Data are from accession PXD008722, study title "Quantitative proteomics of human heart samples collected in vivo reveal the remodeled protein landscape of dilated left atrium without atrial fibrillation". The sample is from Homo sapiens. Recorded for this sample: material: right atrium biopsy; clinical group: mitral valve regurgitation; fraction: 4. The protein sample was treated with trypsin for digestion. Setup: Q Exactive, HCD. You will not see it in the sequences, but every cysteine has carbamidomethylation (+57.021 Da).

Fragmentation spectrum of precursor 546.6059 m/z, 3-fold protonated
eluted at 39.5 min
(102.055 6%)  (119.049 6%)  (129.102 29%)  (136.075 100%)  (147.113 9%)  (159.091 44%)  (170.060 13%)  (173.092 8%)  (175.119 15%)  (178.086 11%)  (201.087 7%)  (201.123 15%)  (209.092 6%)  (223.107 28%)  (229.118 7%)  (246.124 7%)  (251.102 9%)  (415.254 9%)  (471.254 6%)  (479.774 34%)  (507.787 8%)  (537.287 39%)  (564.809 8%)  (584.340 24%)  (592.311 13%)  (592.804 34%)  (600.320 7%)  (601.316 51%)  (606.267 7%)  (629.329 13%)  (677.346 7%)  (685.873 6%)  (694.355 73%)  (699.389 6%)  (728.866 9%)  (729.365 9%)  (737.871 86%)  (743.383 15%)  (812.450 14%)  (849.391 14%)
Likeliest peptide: YSWQDEIVQGTRR (prob. 0.99)
Molecular formula: C71H108N22O23; Calculated mass: 1636.7958 Da; Error: +0.1 ppm; Bond coverage: 7 of 12; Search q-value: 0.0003; Taxon: Homo sapiens; Observed mass: 1636.796 Da
Peak assignments: 102.055: imm(E) | 136.075: imm(Y) | 159.091: imm(W) | 175.119: y1 | 223.107: a2 | 251.102: b2 | 415.254: y7^2 | 479.774: y8^2 | 537.287: y9^2 | 592.311: y10-H2O^2 | 592.804: y10-NH3^2 | 600.320: y5-NH3 | 601.316: y10^2 | 694.355: y11^2 | 699.389: y6-NH3 | 728.866: y12-H2O^2 | 729.365: y12-NH3^2 | 737.871: y12^2